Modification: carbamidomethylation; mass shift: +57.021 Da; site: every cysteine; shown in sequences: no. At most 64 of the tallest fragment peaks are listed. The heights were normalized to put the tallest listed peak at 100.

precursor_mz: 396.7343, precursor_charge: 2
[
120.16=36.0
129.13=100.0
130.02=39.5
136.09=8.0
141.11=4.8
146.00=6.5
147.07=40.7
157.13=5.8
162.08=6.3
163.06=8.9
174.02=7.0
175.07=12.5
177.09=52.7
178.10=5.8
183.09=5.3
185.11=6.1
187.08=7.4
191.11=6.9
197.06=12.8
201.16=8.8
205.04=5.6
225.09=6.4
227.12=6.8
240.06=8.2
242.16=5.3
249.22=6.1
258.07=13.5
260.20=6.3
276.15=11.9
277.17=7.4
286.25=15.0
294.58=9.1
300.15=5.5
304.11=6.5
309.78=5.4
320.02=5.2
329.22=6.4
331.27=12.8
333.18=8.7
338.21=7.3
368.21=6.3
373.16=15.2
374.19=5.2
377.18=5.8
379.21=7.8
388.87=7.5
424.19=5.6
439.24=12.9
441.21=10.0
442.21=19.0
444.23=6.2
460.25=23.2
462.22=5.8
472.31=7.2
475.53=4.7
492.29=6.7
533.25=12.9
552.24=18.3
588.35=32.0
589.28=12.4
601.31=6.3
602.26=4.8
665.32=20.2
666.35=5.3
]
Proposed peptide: GFKEALK (confident)
Chemical formula: C37H61N9O10; Monoisotopic mass: 791.4541 Da; Bond coverage: 5 of 6; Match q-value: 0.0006; Source protein: Beta-1,4-glucuronyltransferase 1 (B4GAT1, O43505); Location: 375-381; Precursor neutral mass: 791.454 Da; Order taken from the database: G1-F2
Ion assignments:
147.07: y1
260.20: y2
331.27: y3
460.25: y4
588.35: y5
294.58: y5++
205.04: b2
333.18: b3
462.22: b4
533.25: b5
129.13: y1-H2O
242.16: y2-H2O
442.21: y4-H2O
187.08: b2-H2O
444.23: b4-H2O
177.09: a2
120.16: F immonium
589.28: y5 isotope

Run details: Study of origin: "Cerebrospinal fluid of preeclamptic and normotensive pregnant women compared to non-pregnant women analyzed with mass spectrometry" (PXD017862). Sample origin: Homo sapiens. Sample conditions: material: cerebrospinal fluid; clinical group: non-pregnant. Peptides were produced with trypsin as the protease. Instrument: Orbitrap Fusion Lumos, HCD. The fragment scans are low resolution (about ±0.5 m/z).